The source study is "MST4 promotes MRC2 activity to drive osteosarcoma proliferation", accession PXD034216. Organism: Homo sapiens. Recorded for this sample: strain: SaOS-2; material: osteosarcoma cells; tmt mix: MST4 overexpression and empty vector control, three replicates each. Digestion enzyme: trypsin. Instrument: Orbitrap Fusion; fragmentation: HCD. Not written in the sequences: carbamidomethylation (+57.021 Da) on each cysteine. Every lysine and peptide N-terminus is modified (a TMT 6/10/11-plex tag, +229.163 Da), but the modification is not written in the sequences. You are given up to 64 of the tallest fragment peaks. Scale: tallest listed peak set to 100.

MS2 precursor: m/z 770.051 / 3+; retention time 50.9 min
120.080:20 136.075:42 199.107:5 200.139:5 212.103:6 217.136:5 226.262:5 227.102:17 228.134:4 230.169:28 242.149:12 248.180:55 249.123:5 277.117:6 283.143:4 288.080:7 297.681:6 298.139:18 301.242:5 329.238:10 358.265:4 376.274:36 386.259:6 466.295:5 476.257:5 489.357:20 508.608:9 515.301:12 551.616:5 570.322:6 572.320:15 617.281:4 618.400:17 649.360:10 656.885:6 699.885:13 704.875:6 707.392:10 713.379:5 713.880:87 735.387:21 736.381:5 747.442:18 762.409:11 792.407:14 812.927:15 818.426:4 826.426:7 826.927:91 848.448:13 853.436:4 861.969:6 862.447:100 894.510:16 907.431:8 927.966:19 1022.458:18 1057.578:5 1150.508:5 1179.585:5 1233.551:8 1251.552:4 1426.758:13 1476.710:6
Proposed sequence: GVEGYGN[+0.9840]DQTYFEEIK, confident
PTMs: deamidation on N7
Elemental formula: C98[13C]8H156N20[15N]2O35
Bonds covered: 14 of 15
Protein's organism: Homo sapiens
Observed mass: 2307.131 Da
Peak annotations:
120.080 imm(F)
136.075 imm(Y)
230.169 cleaved tag
288.080 internal-GN[+0.9840]D
358.265 a2
376.274 y1
386.259 b2
489.357 y2
515.301 b3
572.320 b4
618.400 y3
707.392 a5
735.387 b5
747.442 y4
792.407 b6
894.510 y5
907.431 b7
1022.458 b8
1057.578 y6
1150.508 b9
1233.551 b10-H2O